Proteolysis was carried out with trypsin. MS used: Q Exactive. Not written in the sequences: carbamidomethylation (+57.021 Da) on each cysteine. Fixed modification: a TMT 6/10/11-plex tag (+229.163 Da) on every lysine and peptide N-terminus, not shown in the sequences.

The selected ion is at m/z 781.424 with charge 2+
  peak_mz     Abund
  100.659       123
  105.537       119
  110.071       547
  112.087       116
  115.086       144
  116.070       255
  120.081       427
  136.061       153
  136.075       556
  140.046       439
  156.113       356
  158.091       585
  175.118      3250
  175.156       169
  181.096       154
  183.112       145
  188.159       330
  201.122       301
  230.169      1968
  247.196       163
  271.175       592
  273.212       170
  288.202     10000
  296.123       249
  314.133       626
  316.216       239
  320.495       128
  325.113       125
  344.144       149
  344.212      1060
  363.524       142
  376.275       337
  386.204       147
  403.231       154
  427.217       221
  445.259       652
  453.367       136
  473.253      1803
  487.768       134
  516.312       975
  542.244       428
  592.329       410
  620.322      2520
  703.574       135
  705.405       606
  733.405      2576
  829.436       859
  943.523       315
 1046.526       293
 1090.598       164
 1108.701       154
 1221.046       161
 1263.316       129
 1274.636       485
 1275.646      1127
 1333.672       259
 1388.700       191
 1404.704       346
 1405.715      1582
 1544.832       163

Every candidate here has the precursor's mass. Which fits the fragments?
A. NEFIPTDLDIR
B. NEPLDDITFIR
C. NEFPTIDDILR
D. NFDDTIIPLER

NEFIPTDLDIR, candidate A. Matching the b and y ions to the spectrum gives 11 for A, 5 for B, 8 for C and 2 for D.

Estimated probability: 0.99
Peak identities:
112.087: imm. R-NH3
120.081: imm. F
158.091: y1-NH3
175.118: y1
230.169: whole tag
271.175: y2-NH3
288.202: y2
296.123: PTD-H2O internal
314.133: PTD internal
316.216: a1
344.144: DLD internal
344.212: b1
386.204: y3-NH3
403.231: y3
427.217: IPTD internal
445.259: a2
473.253: b2
516.312: y4
542.244: PTDLD internal
592.329: a3
620.322: b3
705.405: a4
733.405: b4
829.436: y7
1046.526: b7
1274.636: b9